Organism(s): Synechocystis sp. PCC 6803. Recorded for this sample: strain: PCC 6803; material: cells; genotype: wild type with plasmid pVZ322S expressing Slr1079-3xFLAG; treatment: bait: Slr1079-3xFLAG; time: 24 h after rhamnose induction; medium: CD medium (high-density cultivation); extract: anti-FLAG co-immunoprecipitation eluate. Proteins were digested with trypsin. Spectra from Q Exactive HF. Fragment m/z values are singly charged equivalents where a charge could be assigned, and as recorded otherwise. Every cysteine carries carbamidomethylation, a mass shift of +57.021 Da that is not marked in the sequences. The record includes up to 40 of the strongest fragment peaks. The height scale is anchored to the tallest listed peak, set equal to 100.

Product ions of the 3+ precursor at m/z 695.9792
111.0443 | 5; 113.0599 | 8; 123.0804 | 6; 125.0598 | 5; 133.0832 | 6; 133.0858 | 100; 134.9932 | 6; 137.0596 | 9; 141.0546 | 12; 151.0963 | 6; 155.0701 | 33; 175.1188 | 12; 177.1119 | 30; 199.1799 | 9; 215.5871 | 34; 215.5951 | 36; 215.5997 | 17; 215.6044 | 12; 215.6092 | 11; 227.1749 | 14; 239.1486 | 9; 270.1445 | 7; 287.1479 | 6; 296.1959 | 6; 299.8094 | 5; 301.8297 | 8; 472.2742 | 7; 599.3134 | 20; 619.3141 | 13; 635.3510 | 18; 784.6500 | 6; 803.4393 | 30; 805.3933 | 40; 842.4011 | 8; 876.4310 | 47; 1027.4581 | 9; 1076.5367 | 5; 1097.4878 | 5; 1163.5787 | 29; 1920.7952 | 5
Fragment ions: y1 +R = 175.12, y5 = 635.35, y9 = 1097.49, b5 = 599.31, b7 +NE = 842.40
Ranking:
1. DRDLVNEM[+15.9949]ADEM[+15.9949]AEIFR (prob. 90%)
Mods: oxidation on M8 and oxidation on M12
Formula: C85H136N24O33S2
Monoisotopic mass: 2084.9143 Da
Precursor mass error: +0.7 ppm
Share of listed intensity explained: 10%
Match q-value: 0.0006
From protein: Small ribosomal subunit protein bS1A (rps1A, P73530)
Protein positions: 276-292
Taxon: Synechocystis sp.
Precursor neutral mass: 2084.916 Da
Residues the ladder does not order: D1-V5, N6-E7, A9-M12, A13-F16